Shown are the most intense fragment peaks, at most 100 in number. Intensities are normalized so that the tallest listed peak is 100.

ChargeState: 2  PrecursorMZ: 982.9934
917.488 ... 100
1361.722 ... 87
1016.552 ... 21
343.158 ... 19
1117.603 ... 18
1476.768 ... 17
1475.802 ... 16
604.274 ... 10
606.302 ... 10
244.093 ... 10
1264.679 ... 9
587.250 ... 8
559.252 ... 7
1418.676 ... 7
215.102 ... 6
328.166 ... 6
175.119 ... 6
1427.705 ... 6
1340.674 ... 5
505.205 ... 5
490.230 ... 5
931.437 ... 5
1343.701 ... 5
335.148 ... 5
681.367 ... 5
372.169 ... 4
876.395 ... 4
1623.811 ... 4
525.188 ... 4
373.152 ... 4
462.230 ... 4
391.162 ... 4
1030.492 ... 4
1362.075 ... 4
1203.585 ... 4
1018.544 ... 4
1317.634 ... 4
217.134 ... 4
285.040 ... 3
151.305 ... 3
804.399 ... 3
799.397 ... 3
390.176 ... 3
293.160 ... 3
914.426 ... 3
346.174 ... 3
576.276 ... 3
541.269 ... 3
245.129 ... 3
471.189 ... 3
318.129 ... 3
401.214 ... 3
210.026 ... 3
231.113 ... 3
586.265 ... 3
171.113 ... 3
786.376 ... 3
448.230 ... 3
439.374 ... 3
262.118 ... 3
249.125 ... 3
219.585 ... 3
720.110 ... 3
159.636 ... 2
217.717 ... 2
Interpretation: VDQFNPFTVPTISAIC[+57.0215]R (high, 99%)
Calculated mass: 1963.9826 Da; Backbone bonds with an ion: 12 of 16; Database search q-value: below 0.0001; Source protein: DNA primase (Prim1, A0A9J7J944); Precursor neutral mass: 1963.972 Da; Order not shown by the fragments: V1-D2, P10-I12, S13-A14
What each peak is: 175.119 is y1, 335.148 is y2, 448.230 is y3, 606.302 is y5, 917.488 is y8, 1016.552 is y9, 1117.603 is y10, 1264.679 is y11, 1361.722 is y12, 681.367 is y12++, 215.102 is b2, 343.158 is b3, 490.230 is b4, 604.274 is b5, 1343.701 is y12-H2O, 586.265 is b5-H2O, 587.250 is b5-NH3, 931.437 is b8-H2O, 1030.492 is b9-H2O, 576.276 is a5, 217.134 is int PF-CO, 231.113 is int FT-H2O, 244.093 is int DQ, 245.129 is int PF, 249.125 is int FT, 262.118 is int FN, 328.166 is int PFT-H2O, 346.174 is int PFT, 390.176 is int QFN, 391.162 is int DQF, 505.205 is int DQFN

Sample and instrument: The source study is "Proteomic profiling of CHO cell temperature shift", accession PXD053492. Species of origin: Cricetulus griseus. The sample: strain: CHO-K1 (monoclonal antibody producing); material: cells; medium: SFM-II; treatment: 37 °C (no shift). Proteolysis was carried out with trypsin. Instrument used: Orbitrap Eclipse. Fragmentation used: HCD.